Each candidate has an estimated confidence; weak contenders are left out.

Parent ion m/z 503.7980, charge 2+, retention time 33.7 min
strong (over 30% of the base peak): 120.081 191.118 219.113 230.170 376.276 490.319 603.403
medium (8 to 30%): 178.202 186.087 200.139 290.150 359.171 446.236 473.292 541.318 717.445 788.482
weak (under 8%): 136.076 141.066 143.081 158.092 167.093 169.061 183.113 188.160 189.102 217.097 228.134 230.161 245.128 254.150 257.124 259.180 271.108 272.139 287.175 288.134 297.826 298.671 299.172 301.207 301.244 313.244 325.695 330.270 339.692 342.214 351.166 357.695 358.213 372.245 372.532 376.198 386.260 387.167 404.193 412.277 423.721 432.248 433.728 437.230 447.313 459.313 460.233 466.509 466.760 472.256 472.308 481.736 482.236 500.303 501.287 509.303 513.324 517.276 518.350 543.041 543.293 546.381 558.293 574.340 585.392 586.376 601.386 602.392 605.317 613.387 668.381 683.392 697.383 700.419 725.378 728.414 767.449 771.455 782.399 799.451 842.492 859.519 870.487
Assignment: FAANINK(tmt)
Confidence in the match: almost certain, 99%
PTMs: a TMT 6/10/11-plex tag on K7
Molecular formula: C43[13C]4H76N11[15N]O12
Explained intensity: 67%
Bonds covered: 6 of 6
Protein's organism: Mus musculus
Peaks accounted for:
mz,ion
120.081,imm(F)
143.081,internal-AA
158.092,internal-AN-CO
186.087,internal-AN
191.118,a2
200.139,internal-NI-CO
219.113,b2
228.134,internal-NI
230.170,tag ion
257.124,internal-AAN
272.139,b3-H2O
290.150,b3
299.172,internal-ANI
376.198,a4
376.276,y1
387.167,b4-NH3
404.193,b4
472.308,y2-H2O
473.292,y2-NH3
490.319,y2
517.276,b5
585.392,y3-H2O
586.376,y3-NH3
603.403,y3
700.419,y4-NH3
717.445,y4
771.455,y5-NH3
788.482,y5
842.492,y6-NH3
859.519,y6

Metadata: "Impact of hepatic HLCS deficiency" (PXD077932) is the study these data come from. Taxonomy: Mus musculus. The sample was digested using trypsin. The instrument was Orbitrap Fusion Lumos, and the fragmentation method was HCD.